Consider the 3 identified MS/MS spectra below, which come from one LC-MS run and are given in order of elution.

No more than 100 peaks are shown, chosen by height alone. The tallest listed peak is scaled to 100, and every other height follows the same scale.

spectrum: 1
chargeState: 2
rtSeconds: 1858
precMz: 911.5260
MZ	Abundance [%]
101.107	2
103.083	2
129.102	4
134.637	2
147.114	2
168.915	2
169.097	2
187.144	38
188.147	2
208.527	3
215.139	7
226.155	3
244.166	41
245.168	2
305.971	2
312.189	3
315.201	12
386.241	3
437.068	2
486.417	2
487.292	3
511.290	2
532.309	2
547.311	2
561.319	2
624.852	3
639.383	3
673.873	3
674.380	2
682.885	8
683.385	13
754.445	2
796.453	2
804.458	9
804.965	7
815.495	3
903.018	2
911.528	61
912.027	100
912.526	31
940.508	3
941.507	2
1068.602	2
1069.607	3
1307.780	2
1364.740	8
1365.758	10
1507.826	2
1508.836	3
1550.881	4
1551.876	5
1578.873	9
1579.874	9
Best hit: TIPITREEKPAVTAAPK (very strong, 99%)
Elemental formula: C81H140N22O25
Calculated monoisotopic mass: 1821.0360 Da
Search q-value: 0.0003
Observed mass: 1821.037 Da
Residues the ladder does not order: T1-I2, I4-E8, P10-V12
Peak labels:
101.107 Imm-K
129.102 y1-H2O
147.114 y1
169.097 internal PA
187.144 a2
188.147 a2 13C
215.139 b2
226.155 y2-H2O
244.166 y2
245.168 y2 13C
312.189 b3
315.201 y3
386.241 y4
487.292 y5
511.290 internal PAVTAA
639.383 y7-H2O
754.445 y8
804.458 y15++
804.965 y15++ 13C
903.018 precursor-NH3++
911.528 precursor++
912.027 precursor++ 13C
912.526 precursor++ 13C2
940.508 b8
941.507 b8 13C
1068.602 b9
1069.607 b9 13C
1507.826 b14
1508.836 b14 13C
1550.881 a15
1551.876 a15 13C
1578.873 b15
1579.874 b15 13C

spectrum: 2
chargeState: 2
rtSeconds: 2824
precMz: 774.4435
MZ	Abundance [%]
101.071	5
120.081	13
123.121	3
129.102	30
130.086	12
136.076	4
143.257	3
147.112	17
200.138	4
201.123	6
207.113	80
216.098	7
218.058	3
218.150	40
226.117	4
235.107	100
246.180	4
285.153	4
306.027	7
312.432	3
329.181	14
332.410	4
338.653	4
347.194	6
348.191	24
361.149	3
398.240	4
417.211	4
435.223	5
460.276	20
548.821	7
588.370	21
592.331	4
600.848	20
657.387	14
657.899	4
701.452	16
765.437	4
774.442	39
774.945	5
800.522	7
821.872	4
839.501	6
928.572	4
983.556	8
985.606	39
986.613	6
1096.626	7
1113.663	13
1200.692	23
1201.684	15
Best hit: SFLSQGQVLKLEAK (very strong, 99%)
Elemental formula: C70H118N18O21
Calculated monoisotopic mass: 1546.8719 Da
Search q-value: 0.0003
Observed mass: 1546.872 Da
Residues the ladder does not order: S1-F2
Peak labels:
101.071 Imm-Q
120.081 Imm-F
129.102 y1-H2O
130.086 y1-NH3
147.112 y1
200.138 y2-H2O
201.123 y2-NH3
207.113 a2
216.098 internal SQ
218.150 y2
235.107 b2
285.153 internal GQV
329.181 y3-H2O
347.194 y3
348.191 b3
398.240 internal GQVL
417.211 b4-H2O
435.223 b4
460.276 y4
548.821 y10-NH3++
588.370 y5
592.331 y11-NH3++
600.848 y11++
657.387 y12++
701.452 y6
765.437 precursor-H2O++
774.442 precursor++
774.945 precursor++ 13C
800.522 y7
928.572 y8
985.606 y9
986.613 y9 13C
1096.626 y10-NH3
1113.663 y10
1200.692 y11

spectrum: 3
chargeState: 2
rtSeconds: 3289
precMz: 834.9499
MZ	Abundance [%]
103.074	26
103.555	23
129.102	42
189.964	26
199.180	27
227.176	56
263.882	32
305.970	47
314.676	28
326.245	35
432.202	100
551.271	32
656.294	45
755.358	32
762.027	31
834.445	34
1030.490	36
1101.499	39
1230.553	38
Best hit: LLVLEAFQVSHPC(cam)R (very strong, 99%)
Elemental formula: C75H121N21O20S
Calculated monoisotopic mass: 1667.8817 Da
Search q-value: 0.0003
Observed mass: 1667.885 Da
Residues the ladder does not order: F7-Q8, S10-H11, P12-R14
Peak labels:
199.180 a2
227.176 b2
326.245 b3
432.202 y3
551.271 y9++
656.294 y5
755.358 y6
1030.490 y8
1230.553 y10

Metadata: Sampled organism(s): Homo sapiens. Conditions of this sample: run type: fraction series; material: kidney cortex biopsy, pooled; fraction: gel slice 20. The digest was prepared with trypsin. Spectra were acquired on Q Exactive HF.